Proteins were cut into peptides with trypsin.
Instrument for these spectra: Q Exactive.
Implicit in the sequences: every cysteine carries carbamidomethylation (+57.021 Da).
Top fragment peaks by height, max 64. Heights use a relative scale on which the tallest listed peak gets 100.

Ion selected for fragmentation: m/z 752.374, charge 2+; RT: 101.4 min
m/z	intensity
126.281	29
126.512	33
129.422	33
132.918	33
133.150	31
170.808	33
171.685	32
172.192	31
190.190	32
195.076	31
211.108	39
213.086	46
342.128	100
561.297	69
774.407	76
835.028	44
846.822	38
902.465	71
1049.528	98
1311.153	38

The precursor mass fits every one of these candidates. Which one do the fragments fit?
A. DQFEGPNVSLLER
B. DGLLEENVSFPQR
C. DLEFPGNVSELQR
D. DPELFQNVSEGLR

Chosen: D (DPELFQNVSEGLR). Per candidate, the matched b and y ions number 0 for A, 0 for B, 1 for C and 6 for D.

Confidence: firm
Peaks accounted for: {"561.297": "y5+", "774.407": "y7+", "902.465": "y8+", "1049.528": "y9+", "213.086": "b2+", "342.128": "b3+", "195.076": "b2-H2O+"}